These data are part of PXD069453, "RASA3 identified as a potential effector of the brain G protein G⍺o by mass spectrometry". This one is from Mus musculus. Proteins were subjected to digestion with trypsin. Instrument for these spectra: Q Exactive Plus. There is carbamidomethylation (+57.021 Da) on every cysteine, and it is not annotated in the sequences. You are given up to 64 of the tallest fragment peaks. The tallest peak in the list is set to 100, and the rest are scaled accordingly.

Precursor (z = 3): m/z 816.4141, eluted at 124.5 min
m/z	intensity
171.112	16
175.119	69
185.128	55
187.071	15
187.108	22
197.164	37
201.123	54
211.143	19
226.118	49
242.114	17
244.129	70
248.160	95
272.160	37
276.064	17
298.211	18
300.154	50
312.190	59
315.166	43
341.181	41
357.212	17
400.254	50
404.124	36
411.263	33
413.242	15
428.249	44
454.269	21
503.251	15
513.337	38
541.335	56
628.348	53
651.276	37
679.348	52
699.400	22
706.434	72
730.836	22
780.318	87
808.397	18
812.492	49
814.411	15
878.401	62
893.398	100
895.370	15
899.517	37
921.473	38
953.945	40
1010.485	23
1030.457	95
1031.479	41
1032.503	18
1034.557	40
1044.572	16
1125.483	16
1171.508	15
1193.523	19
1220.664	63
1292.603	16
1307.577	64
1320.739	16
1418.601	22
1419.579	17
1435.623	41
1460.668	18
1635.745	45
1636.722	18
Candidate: KDALLSALSIQNYHLECNETK [secure]
Modifications: only the fixed ones
Chemical formula: C105H171N29O36S
Monoisotopic mass: 2446.2162 Da
Share of listed intensity explained: 57%
Cleavages seen: 15 of 20
Protein match: Spectrin beta chain, non-erythrocytic 1 (Sptbn1, Q62261)
Location: 948-968
Protein's organism: Mus musculus
Stretches of unproven order: K1-D2, S6-A7, C17-E19, T20-K21
Peak labels:
171.112	16	?
175.119	69	?
185.128	55	AL internal
187.071	15	DA internal
187.108	22	?
197.164	37	?
201.123	54	LS internal
211.143	19	?
226.118	49	b2-H2O
242.114	17	?
244.129	70	b2
248.160	95	y2
272.160	37	LSA internal
276.064	17	?
298.211	18	ALL internal
300.154	50	DAL internal
312.190	59	?
315.166	43	b3
341.181	41	?
357.212	17	?
400.254	50	a4
404.124	36	ECN internal
411.263	33	?
413.242	15	?
428.249	44	b4
454.269	21	?
503.251	15	?
513.337	38	a5
541.335	56	b5
628.348	53	?
651.276	37	y5
679.348	52	?
699.400	22	b7
706.434	72	?
730.836	22	?
780.318	87	y6
808.397	18	?
812.492	49	b8
814.411	15	?
878.401	62	?
893.398	100	y7
895.370	15	?
899.517	37	b9
921.473	38	?
953.945	40	y16++
1010.485	23	y17++
1030.457	95	y8
1031.479	41	?
1032.503	18	?
1034.557	40	?
1044.572	16	?
1125.483	16	?
1171.508	15	?
1193.523	19	y9
1220.664	63	?
1292.603	16	?
1307.577	64	y10
1320.739	16	?
1418.601	22	y11-NH3
1419.579	17	?
1435.623	41	y11
1460.668	18	?
1635.745	45	y13
1636.722	18	?